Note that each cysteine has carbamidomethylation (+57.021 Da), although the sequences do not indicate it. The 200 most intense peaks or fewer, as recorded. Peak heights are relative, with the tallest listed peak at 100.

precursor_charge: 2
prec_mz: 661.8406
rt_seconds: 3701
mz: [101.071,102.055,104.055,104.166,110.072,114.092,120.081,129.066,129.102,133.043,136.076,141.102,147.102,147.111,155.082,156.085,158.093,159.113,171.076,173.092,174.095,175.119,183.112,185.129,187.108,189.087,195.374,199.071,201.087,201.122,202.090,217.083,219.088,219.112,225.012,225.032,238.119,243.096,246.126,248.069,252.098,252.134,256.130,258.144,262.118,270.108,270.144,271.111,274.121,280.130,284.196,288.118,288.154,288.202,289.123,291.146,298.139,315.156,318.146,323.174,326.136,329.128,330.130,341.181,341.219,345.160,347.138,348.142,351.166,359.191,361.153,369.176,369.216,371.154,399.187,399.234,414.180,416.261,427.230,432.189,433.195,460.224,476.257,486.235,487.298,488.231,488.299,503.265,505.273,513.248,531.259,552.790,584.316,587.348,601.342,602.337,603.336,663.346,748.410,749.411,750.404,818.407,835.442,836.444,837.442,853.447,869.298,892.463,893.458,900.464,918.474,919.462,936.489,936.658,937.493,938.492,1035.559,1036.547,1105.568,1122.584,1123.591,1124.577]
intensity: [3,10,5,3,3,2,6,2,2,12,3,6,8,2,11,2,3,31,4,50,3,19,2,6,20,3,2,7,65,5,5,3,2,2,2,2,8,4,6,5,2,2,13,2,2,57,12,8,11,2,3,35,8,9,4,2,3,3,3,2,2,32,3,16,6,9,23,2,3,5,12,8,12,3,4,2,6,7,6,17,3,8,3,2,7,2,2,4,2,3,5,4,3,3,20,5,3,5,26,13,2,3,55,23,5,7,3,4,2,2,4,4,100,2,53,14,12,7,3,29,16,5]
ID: AESVTSFNAQLR
Conf.: very high, 99%
Modifications: none; Monoisotopic mass: 1321.6626 Da; Backbone bonds with an ion: 10 of 11; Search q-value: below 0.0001; Source protein: Uncharacterized protein (CHLRE_10g458600v5, A0A2K3DBQ1); Position in protein: 85-96; Stretches of unproven order: A1-E2
Ions assigned: 101.071 Imm-Q; 102.055 Imm-E; 120.081 Imm-F; 158.093 y1-17; 159.113 int. SV-28; 171.076 int. TS-18; 173.092 a2; 174.095 a2 13C; 175.119 y1; 183.112 int. VT-18; 187.108 int. SV; 189.087 int. TS; 199.071 int. ES-18; 201.087 b2; 201.122 int. VT; 202.090 b2 13C; 217.083 int. ES; 262.118 int. FN; 270.108 b3-18; 270.144 int. SVT-18; 271.111 b3-18 13C; 288.118 b3; 288.154 int. SVT; 288.202 y2; 289.123 b3 13C; 369.176 b4-18; 399.234 y3-17; 416.261 y3; 427.230 int. NAQL; 487.298 y4; 488.231 b5; 488.299 y4 13C; 552.790 y10-18(2+); 584.316 y5-17; 601.342 y5; 748.410 y6; 749.411 y6 13C; 818.407 y7-17; 835.442 y7; 836.444 y7 13C; 837.442 y7 13C2; 918.474 y8-18; 919.462 y8-17; 936.489 y8; 937.493 y8 13C; 938.492 y8 13C2; 1035.559 y9; 1105.568 y10-17; 1122.584 y10; 1123.591 y10 13C

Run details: Taxonomy: Chlamydomonas reinhardtii. The study asks how different transition zone proteins control the protein composition of cilia in Chlamydomonas reinhardtii. Cilia were isolated from wild type and three transition zone mutants (tctn1, cep290, nphp4) and profiled by label-free proteomics. Conditions of this sample: strain: 21gr (CC-1690, mt+); genotype: wild type; material: cilia. enzyme=trypsin. Run on Q Exactive HF, fragmented with HCD.